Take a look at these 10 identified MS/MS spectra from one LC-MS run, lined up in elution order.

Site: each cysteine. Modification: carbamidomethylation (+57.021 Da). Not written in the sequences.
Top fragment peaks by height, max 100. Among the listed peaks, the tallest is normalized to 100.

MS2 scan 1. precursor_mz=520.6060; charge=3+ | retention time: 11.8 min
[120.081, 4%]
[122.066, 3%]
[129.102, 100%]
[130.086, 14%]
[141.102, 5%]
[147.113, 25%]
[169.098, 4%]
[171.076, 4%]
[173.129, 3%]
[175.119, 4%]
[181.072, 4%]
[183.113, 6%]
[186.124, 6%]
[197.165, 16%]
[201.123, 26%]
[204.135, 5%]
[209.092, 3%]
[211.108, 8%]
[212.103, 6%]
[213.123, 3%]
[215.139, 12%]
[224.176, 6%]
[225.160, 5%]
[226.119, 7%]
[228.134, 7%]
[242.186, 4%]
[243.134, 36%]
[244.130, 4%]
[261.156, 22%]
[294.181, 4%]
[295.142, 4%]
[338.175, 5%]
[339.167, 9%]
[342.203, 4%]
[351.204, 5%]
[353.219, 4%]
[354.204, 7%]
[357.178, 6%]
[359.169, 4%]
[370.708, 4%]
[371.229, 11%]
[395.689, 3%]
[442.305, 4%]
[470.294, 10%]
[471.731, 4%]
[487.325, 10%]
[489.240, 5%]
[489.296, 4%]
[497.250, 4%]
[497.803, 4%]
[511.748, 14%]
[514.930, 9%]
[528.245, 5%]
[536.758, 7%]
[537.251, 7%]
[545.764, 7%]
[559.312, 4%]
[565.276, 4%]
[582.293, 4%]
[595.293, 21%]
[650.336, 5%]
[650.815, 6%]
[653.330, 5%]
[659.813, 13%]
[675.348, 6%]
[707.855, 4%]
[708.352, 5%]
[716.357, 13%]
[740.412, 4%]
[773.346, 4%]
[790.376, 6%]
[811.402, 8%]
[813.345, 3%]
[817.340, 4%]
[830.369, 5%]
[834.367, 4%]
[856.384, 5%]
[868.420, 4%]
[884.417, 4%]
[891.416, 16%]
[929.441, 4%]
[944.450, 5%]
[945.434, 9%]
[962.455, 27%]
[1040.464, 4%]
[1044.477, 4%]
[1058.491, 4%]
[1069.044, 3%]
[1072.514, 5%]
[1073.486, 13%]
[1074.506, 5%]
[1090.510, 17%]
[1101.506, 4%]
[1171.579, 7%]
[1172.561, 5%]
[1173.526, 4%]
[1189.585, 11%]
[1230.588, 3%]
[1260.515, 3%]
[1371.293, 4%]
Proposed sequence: KLEVQATDREENK
Reliability: 99%
Mods: none
Mass error: +0.7 ppm
Bond coverage: 10 of 12
Order taken from the database: R9-E11
Ion assignments:
y1-H2O 129.102
y1-NH3 130.086
y1 147.113
internal-LE-CO 215.139
b2-H2O 224.176
b2-NH3 225.160
internal-VQ 228.134
b2 242.186
internal-LE 243.134
y2-NH3 244.130
y2 261.156
y5++ 338.175
internal-EVQ-H2O 339.167
internal-LEV 342.203
b3-H2O 353.219
b3-NH3 354.204
internal-EVQ 357.178
b3 371.229
y6++ 395.689
a4 442.305
b4 470.294
p-NH3+++ 514.930
y9-H2O++ 536.758
y9-NH3++ 537.251
y9++ 545.764
y10++ 595.293
b11++ 650.336
y11-H2O++ 650.815
y11++ 659.813
y5 675.348
y12++ 716.357
y6-NH3 773.346
y6 790.376
y7 891.416
y8-H2O 944.450
y8-NH3 945.434
y8 962.455
y9-H2O 1072.514
y9-NH3 1073.486
y9 1090.510
y10-H2O 1171.579
y10-NH3 1172.561
y10 1189.585

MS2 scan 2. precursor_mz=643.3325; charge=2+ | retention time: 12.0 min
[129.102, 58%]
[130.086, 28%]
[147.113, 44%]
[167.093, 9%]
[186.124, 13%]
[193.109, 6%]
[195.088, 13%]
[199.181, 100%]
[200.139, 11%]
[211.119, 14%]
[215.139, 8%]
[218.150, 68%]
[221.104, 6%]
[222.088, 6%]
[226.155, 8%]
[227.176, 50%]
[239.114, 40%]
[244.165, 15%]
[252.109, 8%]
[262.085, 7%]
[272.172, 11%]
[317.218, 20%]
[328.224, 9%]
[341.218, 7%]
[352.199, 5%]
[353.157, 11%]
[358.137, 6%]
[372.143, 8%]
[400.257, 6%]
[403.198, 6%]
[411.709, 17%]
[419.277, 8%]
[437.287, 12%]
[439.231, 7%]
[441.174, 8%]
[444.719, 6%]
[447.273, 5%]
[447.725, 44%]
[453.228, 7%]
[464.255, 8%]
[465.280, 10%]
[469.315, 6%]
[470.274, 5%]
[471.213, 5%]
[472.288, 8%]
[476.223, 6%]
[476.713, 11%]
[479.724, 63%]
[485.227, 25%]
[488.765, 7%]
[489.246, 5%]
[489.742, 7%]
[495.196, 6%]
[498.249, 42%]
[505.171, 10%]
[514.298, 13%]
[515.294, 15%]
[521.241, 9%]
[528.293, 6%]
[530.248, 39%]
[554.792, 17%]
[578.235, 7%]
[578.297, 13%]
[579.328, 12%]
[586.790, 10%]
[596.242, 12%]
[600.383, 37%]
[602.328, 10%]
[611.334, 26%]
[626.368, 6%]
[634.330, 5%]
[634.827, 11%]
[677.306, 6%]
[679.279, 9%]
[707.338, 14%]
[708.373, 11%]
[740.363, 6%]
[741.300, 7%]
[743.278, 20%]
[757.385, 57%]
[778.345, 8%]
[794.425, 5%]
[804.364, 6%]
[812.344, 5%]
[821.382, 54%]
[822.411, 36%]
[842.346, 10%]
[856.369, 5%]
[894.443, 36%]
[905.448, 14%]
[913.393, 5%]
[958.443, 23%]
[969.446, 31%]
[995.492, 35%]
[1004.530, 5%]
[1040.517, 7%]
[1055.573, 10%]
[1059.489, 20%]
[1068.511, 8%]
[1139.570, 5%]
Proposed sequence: LLTHNENM[Oxidation]VAK
Reliability: 99%
Mods: oxidation on M8
Mass error: +0.6 ppm
Bond coverage: 10 of 10
Order taken from the database: none
Ion assignments:
y1-H2O 129.102
y1-NH3 130.086
y1 147.113
a2 199.181
y2-H2O 200.139
internal-TH-CO 211.119
internal-LT 215.139
y2 218.150
internal-TH-H2O 221.104
b2 227.176
internal-TH 239.114
internal-HN 252.109
internal-NM[Oxidation] 262.085
y3 317.218
b3 328.224
internal-LTH 352.199
internal-THN 353.157
internal-NEN 358.137
y4-CH4SO 400.257
b7-NH3++ 403.198
b7++ 411.709
a4 437.287
b4-H2O 447.273
y8-CH4SO++ 447.725
y4 464.255
b4 465.280
y8-NH3++ 471.213
b8-H2O++ 476.223
b8-NH3++ 476.713
y8++ 479.724
b8++ 485.227
internal-HNEN 495.196
y9-CH4SO++ 498.249
internal-NENM[Oxidation] 505.171
y5-CH4SO 514.298
y9-H2O++ 521.241
y9++ 530.248
y10-CH4SO++ 554.792
y5 578.297
b5 579.328
y10++ 586.790
p-CH4SO++ 611.334
p-H2O++ 634.330
y6 707.338
b6 708.373
y7-CH4SO 757.385
y7 821.382
b7 822.411
y8-CH4SO 894.443
b8-CH4SO 905.448
y8 958.443
b8 969.446
y9-CH4SO 995.492
a9 1040.517
y9 1059.489
b9 1068.511

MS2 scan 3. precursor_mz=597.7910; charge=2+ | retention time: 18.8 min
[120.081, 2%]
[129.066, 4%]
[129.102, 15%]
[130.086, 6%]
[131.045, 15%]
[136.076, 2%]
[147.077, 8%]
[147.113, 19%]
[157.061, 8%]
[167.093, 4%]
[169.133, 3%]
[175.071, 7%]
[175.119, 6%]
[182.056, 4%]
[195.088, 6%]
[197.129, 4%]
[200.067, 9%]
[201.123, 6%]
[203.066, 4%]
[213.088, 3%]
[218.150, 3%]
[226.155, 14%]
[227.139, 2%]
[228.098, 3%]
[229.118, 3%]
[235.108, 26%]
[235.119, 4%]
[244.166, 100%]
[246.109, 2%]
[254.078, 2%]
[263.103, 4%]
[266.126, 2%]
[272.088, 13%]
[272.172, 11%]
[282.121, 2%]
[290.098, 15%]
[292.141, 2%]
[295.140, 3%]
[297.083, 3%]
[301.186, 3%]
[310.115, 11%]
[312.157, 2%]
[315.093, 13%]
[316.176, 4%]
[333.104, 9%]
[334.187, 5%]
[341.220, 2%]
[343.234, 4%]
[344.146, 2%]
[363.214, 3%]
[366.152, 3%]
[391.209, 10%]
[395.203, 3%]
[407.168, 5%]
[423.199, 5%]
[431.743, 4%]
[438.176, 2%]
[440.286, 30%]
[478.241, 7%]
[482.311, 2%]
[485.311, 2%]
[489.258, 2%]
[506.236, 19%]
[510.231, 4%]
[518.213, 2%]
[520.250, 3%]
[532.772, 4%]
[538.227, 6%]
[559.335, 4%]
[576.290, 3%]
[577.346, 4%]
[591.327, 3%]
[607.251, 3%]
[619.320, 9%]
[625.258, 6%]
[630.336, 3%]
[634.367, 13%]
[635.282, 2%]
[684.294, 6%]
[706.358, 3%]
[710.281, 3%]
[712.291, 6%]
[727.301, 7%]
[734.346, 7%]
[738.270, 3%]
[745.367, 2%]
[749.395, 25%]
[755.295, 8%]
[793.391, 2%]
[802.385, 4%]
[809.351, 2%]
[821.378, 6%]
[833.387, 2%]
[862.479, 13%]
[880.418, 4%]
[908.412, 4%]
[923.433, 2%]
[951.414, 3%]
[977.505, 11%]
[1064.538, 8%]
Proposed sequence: [Carbamyl]-SSDLDGHPVPK
Reliability: 99%
Mods: carbamylation on the N-terminus
Mass error: -0.2 ppm
Bond coverage: 10 of 10
Order taken from the database: none
Ion assignments:
y1-H2O 129.102
y1-NH3 130.086
b1 131.045
y1 147.113
internal-GH-CO 167.093
internal-PV-CO 169.133
internal-SD-CO 175.071
internal-GH 195.088
internal-PV 197.129
b2-H2O 200.067
internal-DL-CO 201.123
internal-SD 203.066
y2-H2O 226.155
y2-NH3 227.139
internal-DL 229.118
internal-HP 235.119
y2 244.166
internal-GHP 292.141
internal-DGH 310.115
b3-H2O 315.093
b3 333.104
internal-HPV 334.187
y3 343.234
internal-DLD 344.146
internal-GHPV 391.209
internal-DGHP 407.168
internal-LDGH 423.199
y8++ 431.743
y4 440.286
y9++ 489.258
y10++ 532.772
y5 577.346
y6 634.367
a7 727.301
y7 749.395
b7 755.295
y8 862.479
b9 951.414
y9 977.505
y10 1064.538

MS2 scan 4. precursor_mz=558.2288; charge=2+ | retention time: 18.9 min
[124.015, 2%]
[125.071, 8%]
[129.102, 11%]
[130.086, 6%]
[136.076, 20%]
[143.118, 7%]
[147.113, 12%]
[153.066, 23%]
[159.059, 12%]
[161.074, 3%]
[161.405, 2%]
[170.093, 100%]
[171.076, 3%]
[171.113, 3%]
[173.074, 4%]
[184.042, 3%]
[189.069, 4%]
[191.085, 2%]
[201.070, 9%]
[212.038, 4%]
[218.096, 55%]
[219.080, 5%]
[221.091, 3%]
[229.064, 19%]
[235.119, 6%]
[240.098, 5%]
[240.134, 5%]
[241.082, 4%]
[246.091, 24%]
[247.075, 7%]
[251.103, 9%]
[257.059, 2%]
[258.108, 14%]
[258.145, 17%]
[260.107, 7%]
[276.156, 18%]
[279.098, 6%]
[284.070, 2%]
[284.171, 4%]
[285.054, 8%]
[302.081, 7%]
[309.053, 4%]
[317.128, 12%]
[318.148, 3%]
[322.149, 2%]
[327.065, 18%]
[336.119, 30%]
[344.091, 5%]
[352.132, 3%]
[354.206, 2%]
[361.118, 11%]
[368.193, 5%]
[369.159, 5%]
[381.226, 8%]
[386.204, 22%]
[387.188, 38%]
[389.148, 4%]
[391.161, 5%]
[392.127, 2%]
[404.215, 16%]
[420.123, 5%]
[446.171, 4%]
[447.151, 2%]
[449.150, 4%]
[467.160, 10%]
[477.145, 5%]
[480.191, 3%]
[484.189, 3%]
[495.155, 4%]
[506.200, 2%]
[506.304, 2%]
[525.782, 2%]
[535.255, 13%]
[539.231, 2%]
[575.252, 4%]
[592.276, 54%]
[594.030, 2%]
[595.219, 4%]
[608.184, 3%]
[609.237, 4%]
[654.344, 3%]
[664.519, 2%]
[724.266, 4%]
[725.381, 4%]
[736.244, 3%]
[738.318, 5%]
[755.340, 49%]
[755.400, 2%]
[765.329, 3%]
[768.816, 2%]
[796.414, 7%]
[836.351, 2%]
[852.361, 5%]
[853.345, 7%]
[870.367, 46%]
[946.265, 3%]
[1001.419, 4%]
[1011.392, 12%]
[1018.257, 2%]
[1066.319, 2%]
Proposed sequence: NMDYGMQEK
Reliability: 99%
Mods: none
Mass error: +0.6 ppm
Bond coverage: 7 of 8
Order taken from the database: N1-M2
Ion assignments:
y1-H2O 129.102
y1-NH3 130.086
immonium Y 136.076
y1 147.113
internal-GM-CO 161.074
internal-GM 189.069
a2 218.096
internal-MD-CO 219.080
internal-YG 221.091
b2-NH3 229.064
internal-QE-H2O 240.098
b2 246.091
internal-MD 247.075
internal-DY-CO 251.103
internal-QE 258.108
y2-H2O 258.145
internal-MQ 260.107
y2 276.156
internal-DY 279.098
internal-GMQ 317.128
internal-DYG 336.119
b3-NH3 344.091
internal-YGM 352.132
b3 361.118
y3-H2O 386.204
y3-NH3 387.188
internal-MQE 389.148
y3 404.215
internal-GMQE 446.171
internal-MDYG 467.160
internal-YGMQ 480.191
y4 535.255
y5-NH3 575.252
y5 592.276
y6-NH3 738.318
y6 755.340
y7-H2O 852.361
y7-NH3 853.345
y7 870.367

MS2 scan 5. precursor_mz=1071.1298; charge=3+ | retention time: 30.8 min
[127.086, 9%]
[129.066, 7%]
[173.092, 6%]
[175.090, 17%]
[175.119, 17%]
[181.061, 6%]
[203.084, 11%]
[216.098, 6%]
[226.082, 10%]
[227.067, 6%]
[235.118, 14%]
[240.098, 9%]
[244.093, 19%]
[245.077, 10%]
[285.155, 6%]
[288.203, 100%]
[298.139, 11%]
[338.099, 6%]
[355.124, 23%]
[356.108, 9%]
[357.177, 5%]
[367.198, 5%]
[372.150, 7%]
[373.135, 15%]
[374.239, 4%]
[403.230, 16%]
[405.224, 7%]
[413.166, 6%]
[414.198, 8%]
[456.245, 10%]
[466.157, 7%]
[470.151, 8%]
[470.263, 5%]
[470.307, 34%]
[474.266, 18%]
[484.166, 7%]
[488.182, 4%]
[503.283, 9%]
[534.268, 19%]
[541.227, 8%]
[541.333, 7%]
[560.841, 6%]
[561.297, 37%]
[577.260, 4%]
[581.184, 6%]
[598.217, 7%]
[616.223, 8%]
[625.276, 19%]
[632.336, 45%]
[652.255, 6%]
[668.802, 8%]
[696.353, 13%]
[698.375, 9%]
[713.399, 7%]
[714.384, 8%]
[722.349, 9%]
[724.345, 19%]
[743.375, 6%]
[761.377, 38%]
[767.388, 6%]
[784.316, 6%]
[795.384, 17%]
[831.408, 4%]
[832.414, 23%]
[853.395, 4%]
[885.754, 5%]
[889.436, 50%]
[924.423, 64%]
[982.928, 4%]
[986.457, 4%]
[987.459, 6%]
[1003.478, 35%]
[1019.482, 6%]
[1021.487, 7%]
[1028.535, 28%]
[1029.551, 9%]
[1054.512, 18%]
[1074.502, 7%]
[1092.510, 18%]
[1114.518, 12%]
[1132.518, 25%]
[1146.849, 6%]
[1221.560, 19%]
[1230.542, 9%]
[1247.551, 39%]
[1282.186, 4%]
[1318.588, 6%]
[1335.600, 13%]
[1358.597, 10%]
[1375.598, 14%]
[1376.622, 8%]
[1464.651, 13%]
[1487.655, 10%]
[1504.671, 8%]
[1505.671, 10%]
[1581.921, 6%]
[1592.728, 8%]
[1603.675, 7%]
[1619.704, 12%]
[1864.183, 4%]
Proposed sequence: AMSTPHVAEPAENEQDEQDENGAEASADLR
Reliability: 99%
Mods: none
Mass error: +1.0 ppm
Bond coverage: 23 of 29
Order taken from the database: A1-M2, S3-H6, Q15-E17
Ion assignments:
internal-GA 129.066
a2 175.090
y1 175.119
b2 203.084
internal-EN-CO 216.098
internal-EN-H2O 226.082
internal-DE-H2O 227.067
internal-PH 235.118
internal-EN 244.093
internal-DE 245.077
y2 288.203
internal-AEP 298.139
internal-ENE-H2O 355.124
internal-NEQ 372.150
internal-ENE 373.135
y3 403.230
internal-PHVA 405.224
y4 474.266
internal-PHVAE 534.268
internal-PAENE 541.227
y5 561.297
b6 625.276
y6 632.336
a7 696.353
b7 724.345
y7-H2O 743.375
y7 761.377
a8 767.388
b8 795.384
y8 832.414
y9 889.436
b9 924.423
b18++ 982.928
y10-NH3 986.457
y10 1003.478
b10 1021.487
b11-H2O 1074.502
b11 1092.510
y11-H2O 1114.518
y11 1132.518
b12 1221.560
y12 1247.551
b13-NH3 1318.588
b13 1335.600
y13-NH3 1358.597
y13 1375.598
b14 1464.651

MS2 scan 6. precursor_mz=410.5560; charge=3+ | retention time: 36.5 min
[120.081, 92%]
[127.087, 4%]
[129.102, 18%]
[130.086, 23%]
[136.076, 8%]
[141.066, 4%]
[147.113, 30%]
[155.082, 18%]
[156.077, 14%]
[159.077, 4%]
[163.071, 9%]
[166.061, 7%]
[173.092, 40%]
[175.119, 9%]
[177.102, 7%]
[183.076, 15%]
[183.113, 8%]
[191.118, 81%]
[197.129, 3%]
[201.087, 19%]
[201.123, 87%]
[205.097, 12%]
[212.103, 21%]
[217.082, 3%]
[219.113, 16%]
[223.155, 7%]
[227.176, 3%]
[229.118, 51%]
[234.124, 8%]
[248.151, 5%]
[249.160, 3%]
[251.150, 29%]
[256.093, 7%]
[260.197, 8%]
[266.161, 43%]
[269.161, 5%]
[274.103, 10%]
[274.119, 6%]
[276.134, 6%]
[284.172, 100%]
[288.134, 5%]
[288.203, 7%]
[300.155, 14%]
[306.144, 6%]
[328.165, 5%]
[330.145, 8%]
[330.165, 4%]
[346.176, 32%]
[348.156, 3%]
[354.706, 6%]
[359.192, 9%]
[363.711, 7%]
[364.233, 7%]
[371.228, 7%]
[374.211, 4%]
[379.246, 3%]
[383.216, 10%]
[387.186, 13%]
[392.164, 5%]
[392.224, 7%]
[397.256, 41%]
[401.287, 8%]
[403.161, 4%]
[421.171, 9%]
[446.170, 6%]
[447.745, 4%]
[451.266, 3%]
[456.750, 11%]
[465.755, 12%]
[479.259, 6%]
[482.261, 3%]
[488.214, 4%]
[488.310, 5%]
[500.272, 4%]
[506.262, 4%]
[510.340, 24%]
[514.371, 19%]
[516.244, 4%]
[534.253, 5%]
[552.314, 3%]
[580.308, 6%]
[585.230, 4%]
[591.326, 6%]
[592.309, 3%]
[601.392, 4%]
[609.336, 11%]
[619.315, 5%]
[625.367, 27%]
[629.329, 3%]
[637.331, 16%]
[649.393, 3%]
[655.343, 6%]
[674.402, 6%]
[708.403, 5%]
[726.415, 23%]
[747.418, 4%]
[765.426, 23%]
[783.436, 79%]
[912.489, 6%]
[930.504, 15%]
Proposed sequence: VEAFGTDILHK
Reliability: 99%
Mods: none
Mass error: +0.8 ppm
Bond coverage: 9 of 10
Order taken from the database: V1-E2
Ion assignments:
immonium F 120.081
y1-H2O 129.102
y1-NH3 130.086
internal-GT-H2O 141.066
y1 147.113
internal-GT 159.077
internal-EA-CO 173.092
internal-FG-CO 177.102
internal-EA-H2O 183.076
internal-AF-CO 191.118
internal-EA 201.087
a2 201.123
internal-FG 205.097
internal-TD 217.082
internal-AF 219.113
internal-LH-CO 223.155
internal-IL 227.176
b2 229.118
internal-LH 251.150
internal-GTD-H2O 256.093
y2-H2O 266.161
internal-GTD 274.103
internal-AFG 276.134
y2 284.172
internal-FGT-H2O 288.134
b3 300.155
internal-FGT 306.144
internal-EAF-H2O 330.145
internal-TDI 330.165
internal-EAF 348.156
y6-H2O++ 354.706
y6++ 363.711
internal-ILH 364.233
y3-H2O 379.246
y7-H2O++ 383.216
internal-GTDI 387.186
y7++ 392.224
y3 397.256
internal-FGTD 421.171
y8-H2O++ 456.750
y8++ 465.755
internal-DILH 479.259
y4 510.340
y5 625.367
y6-H2O 708.403
y6 726.415
y7-H2O 765.426
y7 783.436
y8-H2O 912.489
y8 930.504

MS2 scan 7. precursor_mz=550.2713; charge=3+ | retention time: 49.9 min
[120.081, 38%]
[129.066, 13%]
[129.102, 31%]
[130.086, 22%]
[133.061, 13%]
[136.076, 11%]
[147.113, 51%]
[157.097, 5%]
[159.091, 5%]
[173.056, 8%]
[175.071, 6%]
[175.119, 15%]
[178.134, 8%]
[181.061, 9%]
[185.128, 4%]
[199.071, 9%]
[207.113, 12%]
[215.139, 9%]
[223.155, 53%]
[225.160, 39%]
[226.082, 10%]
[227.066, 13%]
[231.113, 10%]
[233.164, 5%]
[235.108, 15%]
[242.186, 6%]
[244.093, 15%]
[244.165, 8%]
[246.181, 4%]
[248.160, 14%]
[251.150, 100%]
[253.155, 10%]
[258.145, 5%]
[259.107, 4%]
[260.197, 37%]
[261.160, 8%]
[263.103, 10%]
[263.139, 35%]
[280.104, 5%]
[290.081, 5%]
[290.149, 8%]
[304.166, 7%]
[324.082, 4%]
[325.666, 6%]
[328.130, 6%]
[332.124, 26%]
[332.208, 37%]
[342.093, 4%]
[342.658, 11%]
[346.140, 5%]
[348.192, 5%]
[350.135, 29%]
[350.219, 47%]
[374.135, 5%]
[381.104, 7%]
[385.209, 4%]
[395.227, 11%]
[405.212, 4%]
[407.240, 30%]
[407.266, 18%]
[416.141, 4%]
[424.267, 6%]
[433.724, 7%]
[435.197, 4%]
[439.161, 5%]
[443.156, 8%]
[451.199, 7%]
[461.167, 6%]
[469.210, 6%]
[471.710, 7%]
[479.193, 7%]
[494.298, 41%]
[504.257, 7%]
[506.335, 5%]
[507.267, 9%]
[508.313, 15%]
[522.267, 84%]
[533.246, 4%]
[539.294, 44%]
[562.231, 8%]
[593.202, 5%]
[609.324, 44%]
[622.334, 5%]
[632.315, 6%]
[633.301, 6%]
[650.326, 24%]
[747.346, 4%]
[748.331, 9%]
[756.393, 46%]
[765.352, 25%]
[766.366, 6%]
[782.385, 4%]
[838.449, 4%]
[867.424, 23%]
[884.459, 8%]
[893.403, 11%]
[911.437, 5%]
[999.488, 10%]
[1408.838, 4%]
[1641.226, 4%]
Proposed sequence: HLVGDQDQFDSFLK
Reliability: 99%
Mods: none
Mass error: +1.7 ppm
Bond coverage: 12 of 13
Order taken from the database: H1-L2
Ion assignments:
immonium F 120.081
y1-H2O 129.102
y1-NH3 130.086
y1 147.113
internal-VG 157.097
internal-GD 173.056
internal-SF-CO 207.113
a2 223.155
internal-FL-CO 233.164
internal-SF 235.108
y2-H2O 242.186
internal-DQ 244.093
b2 251.150
y2 260.197
internal-FL 261.160
internal-FD 263.103
b6++ 325.666
internal-FDS-H2O 332.124
b3-H2O 332.208
internal-SFL 348.192
internal-FDS 350.135
b3 350.219
internal-LVGD 385.209
b4 407.240
y3 407.266
internal-GDQD 416.141
y7-H2O++ 433.724
y4 494.298
b5-H2O 504.257
b5 522.267
y5 609.324
a6 622.334
b6-H2O 632.315
b6-NH3 633.301
b6 650.326
b7-H2O 747.346
b7-NH3 748.331
y6 756.393
b7 765.352
y7-NH3 867.424
y7 884.459
b8 893.403
y8 999.488

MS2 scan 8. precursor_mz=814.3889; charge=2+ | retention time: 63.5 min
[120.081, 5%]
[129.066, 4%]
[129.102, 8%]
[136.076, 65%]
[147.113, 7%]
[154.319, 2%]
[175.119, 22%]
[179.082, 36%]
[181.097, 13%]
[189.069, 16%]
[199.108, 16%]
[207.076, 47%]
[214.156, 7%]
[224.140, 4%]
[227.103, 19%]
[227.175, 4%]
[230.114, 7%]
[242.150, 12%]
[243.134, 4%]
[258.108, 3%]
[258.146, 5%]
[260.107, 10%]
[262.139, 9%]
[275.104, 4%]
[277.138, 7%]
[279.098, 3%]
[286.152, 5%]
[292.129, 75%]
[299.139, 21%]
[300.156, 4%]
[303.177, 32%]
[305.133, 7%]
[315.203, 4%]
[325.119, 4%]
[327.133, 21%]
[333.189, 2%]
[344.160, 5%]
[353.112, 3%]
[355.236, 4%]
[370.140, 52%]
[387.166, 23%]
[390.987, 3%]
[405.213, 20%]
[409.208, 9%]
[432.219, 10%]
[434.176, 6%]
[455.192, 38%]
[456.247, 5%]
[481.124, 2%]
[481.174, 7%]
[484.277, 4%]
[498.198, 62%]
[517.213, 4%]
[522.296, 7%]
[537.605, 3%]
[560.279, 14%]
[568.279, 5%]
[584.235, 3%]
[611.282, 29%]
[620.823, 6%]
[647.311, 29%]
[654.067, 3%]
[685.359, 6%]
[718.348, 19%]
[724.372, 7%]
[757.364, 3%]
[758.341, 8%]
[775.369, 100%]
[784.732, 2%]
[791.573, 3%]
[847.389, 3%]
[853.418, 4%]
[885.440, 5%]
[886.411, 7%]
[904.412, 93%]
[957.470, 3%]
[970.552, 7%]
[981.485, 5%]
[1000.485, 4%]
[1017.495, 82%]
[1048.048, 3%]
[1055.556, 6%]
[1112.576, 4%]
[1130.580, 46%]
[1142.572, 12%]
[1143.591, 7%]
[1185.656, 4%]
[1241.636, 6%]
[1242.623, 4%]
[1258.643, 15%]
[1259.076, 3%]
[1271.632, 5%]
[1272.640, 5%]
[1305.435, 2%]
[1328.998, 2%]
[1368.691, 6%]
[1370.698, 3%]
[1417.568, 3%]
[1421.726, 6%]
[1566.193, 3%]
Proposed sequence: [Carbamyl]-YYQLLEGASQEQR
Reliability: 99%
Mods: carbamylation on the N-terminus
Mass error: -0.3 ppm
Bond coverage: 12 of 12
Order taken from the database: none
Ion assignments:
internal-GA 129.066
immonium Y 136.076
y1 175.119
a1 179.082
b1 207.076
internal-QL-CO 214.156
internal-LL 227.175
internal-QE-CO 230.114
internal-QL 242.150
internal-LE 243.134
internal-QE 258.108
y2-NH3 286.152
internal-YQ 292.129
internal-LEG 300.156
y2 303.177
internal-QLL 355.236
b2 370.140
internal-YQL 405.213
y3 432.219
b3-NH3 481.174
internal-QLLE 484.277
b3 498.198
y4 560.279
b4 611.282
y11-H2O++ 620.823
y5 647.311
y6 718.348
b5 724.372
y7-H2O 757.364
y7-NH3 758.341
y7 775.369
y8 904.412
y9 1017.495
y10-H2O 1112.576
y10 1130.580
y11 1258.643

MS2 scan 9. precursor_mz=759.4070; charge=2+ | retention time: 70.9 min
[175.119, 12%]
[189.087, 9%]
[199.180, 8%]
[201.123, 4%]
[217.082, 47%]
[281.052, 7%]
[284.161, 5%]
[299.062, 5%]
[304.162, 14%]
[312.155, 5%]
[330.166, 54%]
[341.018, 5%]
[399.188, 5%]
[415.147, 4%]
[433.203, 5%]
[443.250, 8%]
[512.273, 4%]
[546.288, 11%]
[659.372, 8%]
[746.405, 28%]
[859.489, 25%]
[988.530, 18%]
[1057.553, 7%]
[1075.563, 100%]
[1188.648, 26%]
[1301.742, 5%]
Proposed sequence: TDLISELSLLEER
Reliability: 99%
Mods: none
Mass error: +0.7 ppm
Bond coverage: 11 of 12
Order taken from the database: T1-D2
Ion assignments:
y1 175.119
a2 189.087
internal-IS 201.123
b2 217.082
y2 304.162
b3-H2O 312.155
b3 330.166
y3 433.203
b4 443.250
b5-H2O 512.273
y4 546.288
y5 659.372
y6 746.405
y7 859.489
y8 988.530
y9-H2O 1057.553
y9 1075.563
y10 1188.648
y11 1301.742

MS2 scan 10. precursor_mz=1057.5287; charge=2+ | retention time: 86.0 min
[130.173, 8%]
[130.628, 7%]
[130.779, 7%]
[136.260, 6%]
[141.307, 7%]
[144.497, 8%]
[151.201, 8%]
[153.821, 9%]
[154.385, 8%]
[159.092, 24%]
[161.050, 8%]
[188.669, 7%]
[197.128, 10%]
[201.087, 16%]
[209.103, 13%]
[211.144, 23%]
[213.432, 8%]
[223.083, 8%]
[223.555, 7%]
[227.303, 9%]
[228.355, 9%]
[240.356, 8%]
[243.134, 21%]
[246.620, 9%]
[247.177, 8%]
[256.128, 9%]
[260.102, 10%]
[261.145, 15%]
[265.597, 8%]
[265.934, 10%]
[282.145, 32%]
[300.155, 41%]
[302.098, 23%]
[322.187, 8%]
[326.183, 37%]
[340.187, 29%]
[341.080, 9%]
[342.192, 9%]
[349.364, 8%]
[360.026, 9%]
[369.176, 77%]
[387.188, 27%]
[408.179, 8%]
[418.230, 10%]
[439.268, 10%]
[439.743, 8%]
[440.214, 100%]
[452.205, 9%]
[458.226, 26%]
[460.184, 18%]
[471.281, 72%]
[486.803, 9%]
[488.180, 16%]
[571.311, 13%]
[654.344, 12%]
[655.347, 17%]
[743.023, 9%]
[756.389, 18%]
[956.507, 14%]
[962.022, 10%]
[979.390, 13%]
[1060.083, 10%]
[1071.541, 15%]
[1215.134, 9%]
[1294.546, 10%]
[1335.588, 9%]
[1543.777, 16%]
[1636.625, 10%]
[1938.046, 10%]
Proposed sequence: [Acetyl]-ASVSALTEELDSITSELHAV
Reliability: 99%
Mods: acetylation on the N-terminus
Mass error: +0.1 ppm
Bond coverage: 11 of 19
Order taken from the database: A1-S2, T7-L10, S12-I13, S15-E16, H18-V20
Ion assignments:
b2 201.087
internal-HA 209.103
internal-EL 243.134
b3-H2O 282.145
b3 300.155
internal-LHA 322.187
y3 326.183
b4-H2O 369.176
b4 387.188
y4 439.268
b5-H2O 440.214
b5 458.226
b6 571.311
b7-H2O 654.344
y6 655.347
y7 756.389
y9 956.507
y10 1071.541

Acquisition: Source species: Homo sapiens. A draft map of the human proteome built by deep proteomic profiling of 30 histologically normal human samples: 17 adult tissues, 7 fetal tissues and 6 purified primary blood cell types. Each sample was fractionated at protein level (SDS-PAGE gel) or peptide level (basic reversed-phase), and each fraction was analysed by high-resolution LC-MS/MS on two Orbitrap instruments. Sample details: clinical group: histologically normal; time: adult; material: monocytes; extract: basic reversed-phase peptide fractionation; method: basic reversed-phase fractionation, LTQ Orbitrap Elite; fraction: 11. Fragmentation = HCD.